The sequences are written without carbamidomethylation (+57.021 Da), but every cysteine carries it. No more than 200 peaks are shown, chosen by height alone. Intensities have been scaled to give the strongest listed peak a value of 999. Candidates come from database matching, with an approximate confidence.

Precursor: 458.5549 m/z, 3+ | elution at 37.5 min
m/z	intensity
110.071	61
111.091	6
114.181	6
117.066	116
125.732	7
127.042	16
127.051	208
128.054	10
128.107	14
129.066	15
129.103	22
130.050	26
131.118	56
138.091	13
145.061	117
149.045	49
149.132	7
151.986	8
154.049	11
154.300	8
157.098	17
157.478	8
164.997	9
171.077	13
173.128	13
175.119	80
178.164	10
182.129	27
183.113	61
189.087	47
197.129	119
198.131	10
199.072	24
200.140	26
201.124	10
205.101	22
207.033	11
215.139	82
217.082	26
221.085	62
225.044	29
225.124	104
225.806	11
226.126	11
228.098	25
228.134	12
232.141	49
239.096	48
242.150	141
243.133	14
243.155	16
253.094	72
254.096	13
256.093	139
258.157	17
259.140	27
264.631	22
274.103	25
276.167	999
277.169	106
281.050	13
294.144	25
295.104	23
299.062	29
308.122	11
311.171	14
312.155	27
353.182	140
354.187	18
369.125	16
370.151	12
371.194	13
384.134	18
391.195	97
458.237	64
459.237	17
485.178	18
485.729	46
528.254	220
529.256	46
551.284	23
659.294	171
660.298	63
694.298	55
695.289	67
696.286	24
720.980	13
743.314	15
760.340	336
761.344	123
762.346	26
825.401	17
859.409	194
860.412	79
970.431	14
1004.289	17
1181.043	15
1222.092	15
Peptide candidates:
1. GSELQVTMHDTR, probability 99%
Modified residues: none
Calculated monoisotopic mass: 1372.6405 Da
Mass error: +1.7 ppm
Bond coverage: 9 of 11
Species: Homo sapiens
Order not fixed by the main ion series: G1-S2, L4-Q5
Assignments: 110.071 is Imm-H, 117.066 is a2, 127.051 is b2-H2O, 128.054 is b2-H2O 13C, 145.061 is b2, 173.128 is int. VT-CO, 175.119 is y1, 183.113 is int. VT-H2O, 189.087 is int. SE-CO, 199.072 is int. SE-H2O, 200.140 is int. QV-CO, 201.124 is int. VT, 215.139 is int. EL-CO, 217.082 is int. SE, 225.124 is int. EL-H2O, 226.126 is int. EL-H2O 13C, 228.134 is int. QV, 242.150 is int. LQ, 243.133 is int. EL, 243.155 is int. LQ 13C, 253.094 is int. HD, 254.096 is int. HD 13C, 256.093 is b3-H2O, 258.157 is y2-H2O, 259.140 is y2-NH3, 264.631 is y4 2+, 274.103 is b3, 276.167 is y2, 277.169 is y2 13C, 353.182 is int. ELQ-H2O, 354.187 is int. ELQ-H2O 13C, 371.194 is int. ELQ, 384.134 is int. MHD, 391.195 is y3, 485.729 is y8-NH3 2+, 528.254 is y4, 529.256 is y4 13C, 659.294 is y5, 660.298 is y5 13C, 743.314 is y6-NH3, 760.340 is y6, 761.344 is y6 13C, 762.346 is y6 13C2, 859.409 is y7, 860.412 is y7 13C

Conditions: The biological material was derived from Homo sapiens. The spectra were recorded with HCD fragmentation.